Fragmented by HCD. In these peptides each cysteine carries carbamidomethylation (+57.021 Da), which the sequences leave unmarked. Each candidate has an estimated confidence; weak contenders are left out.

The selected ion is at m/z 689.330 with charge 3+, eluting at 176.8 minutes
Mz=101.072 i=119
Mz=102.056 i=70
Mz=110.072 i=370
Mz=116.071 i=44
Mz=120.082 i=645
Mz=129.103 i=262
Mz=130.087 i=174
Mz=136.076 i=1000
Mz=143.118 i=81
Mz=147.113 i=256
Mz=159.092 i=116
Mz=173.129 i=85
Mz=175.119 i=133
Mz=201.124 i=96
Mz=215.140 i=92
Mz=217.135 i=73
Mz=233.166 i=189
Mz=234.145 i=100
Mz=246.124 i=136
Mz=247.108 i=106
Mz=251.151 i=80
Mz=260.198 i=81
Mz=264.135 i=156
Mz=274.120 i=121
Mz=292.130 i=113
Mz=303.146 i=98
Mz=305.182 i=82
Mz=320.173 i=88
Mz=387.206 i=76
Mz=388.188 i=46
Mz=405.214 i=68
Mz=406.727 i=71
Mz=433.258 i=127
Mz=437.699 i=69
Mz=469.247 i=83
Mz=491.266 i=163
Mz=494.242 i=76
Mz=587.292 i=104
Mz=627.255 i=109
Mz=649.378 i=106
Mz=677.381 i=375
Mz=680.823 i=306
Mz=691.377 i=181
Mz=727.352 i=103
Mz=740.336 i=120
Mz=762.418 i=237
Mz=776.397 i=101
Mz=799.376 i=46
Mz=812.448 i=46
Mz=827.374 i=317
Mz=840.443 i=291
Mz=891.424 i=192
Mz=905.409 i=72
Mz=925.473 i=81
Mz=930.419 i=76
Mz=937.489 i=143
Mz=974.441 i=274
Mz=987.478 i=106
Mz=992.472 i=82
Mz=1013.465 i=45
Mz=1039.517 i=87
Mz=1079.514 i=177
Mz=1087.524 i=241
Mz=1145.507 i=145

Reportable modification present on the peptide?
Yes, this peptide carries oxidation on M7.

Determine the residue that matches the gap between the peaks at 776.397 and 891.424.
Taking the difference yields 115.027, in agreement with aspartate (D), residue mass 115.027.

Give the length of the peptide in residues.
A total of 16 residues.

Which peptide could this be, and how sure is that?
YRIPFYM(+15.99)STDCENLLK (secure, 99%)

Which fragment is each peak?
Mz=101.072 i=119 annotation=unknown
Mz=102.056 i=70 annotation=Imm-E
Mz=110.072 i=370 annotation=unknown
Mz=116.071 i=44 annotation=unknown
Mz=120.082 i=645 annotation=Imm-F
Mz=129.103 i=262 annotation=y1-H2O
Mz=130.087 i=174 annotation=y1-NH3
Mz=136.076 i=1000 annotation=Imm-Y
Mz=143.118 i=81 annotation=unknown
Mz=147.113 i=256 annotation=y1
Mz=159.092 i=116 annotation=unknown
Mz=173.129 i=85 annotation=unknown
Mz=175.119 i=133 annotation=unknown
Mz=201.124 i=96 annotation=unknown
Mz=215.140 i=92 annotation=unknown
Mz=217.135 i=73 annotation=b3(2+)
Mz=233.166 i=189 annotation=unknown
Mz=234.145 i=100 annotation=unknown
Mz=246.124 i=136 annotation=unknown
Mz=247.108 i=106 annotation=unknown
Mz=251.151 i=80 annotation=unknown
Mz=260.198 i=81 annotation=y2
Mz=264.135 i=156 annotation=unknown
Mz=274.120 i=121 annotation=unknown
Mz=292.130 i=113 annotation=unknown
Mz=303.146 i=98 annotation=b2-NH3
Mz=305.182 i=82 annotation=unknown
Mz=320.173 i=88 annotation=b2
Mz=387.206 i=76 annotation=unknown
Mz=388.188 i=46 annotation=unknown
Mz=405.214 i=68 annotation=unknown
Mz=406.727 i=71 annotation=unknown
Mz=433.258 i=127 annotation=b3
Mz=437.699 i=69 annotation=y7-NH3(2+)
Mz=469.247 i=83 annotation=unknown
Mz=491.266 i=163 annotation=unknown
Mz=494.242 i=76 annotation=b7(2+)
Mz=587.292 i=104 annotation=unknown
Mz=627.255 i=109 annotation=unknown
Mz=649.378 i=106 annotation=unknown
Mz=677.381 i=375 annotation=b5
Mz=680.823 i=306 annotation=unknown
Mz=691.377 i=181 annotation=unknown
Mz=727.352 i=103 annotation=unknown
Mz=740.336 i=120 annotation=unknown
Mz=762.418 i=237 annotation=unknown
Mz=776.397 i=101 annotation=y6
Mz=799.376 i=46 annotation=unknown
Mz=812.448 i=46 annotation=a6
Mz=827.374 i=317 annotation=unknown
Mz=840.443 i=291 annotation=b6
Mz=891.424 i=192 annotation=y7
Mz=905.409 i=72 annotation=unknown
Mz=925.473 i=81 annotation=unknown
Mz=930.419 i=76 annotation=unknown
Mz=937.489 i=143 annotation=unknown
Mz=974.441 i=274 annotation=unknown
Mz=987.478 i=106 annotation=b7
Mz=992.472 i=82 annotation=y8
Mz=1013.465 i=45 annotation=unknown
Mz=1039.517 i=87 annotation=unknown
Mz=1079.514 i=177 annotation=y9
Mz=1087.524 i=241 annotation=unknown
Mz=1145.507 i=145 annotation=unknown